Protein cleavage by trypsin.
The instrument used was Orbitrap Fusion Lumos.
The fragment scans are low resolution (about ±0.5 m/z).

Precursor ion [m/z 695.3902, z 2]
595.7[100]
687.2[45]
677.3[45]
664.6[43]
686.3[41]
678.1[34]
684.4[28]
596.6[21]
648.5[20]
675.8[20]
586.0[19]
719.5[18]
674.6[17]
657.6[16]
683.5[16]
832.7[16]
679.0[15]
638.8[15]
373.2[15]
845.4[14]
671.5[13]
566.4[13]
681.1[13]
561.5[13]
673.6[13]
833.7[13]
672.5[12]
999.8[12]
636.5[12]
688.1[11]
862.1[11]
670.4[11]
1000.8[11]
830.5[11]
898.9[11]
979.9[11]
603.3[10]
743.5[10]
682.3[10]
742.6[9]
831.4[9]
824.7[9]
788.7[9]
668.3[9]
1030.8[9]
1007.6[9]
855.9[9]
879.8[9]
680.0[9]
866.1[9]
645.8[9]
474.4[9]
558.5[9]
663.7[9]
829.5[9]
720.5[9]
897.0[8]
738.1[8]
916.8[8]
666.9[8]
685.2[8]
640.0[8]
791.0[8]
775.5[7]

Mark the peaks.
y3 +PTR (373.2); y4 +T (474.4); y5 +S (561.5); y6 +S (648.5); y7 +A (719.5); y8 +I (832.7); y11^2 +PLF (595.7); b5 (558.5); b6 +I (671.5); b7 +A (742.6); b8 +S (829.5); b10-H2O (999.8); precursor-H2O^2 (686.3); y7+i (720.5)

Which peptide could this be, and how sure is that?
LSPLFIASSTPTR 99%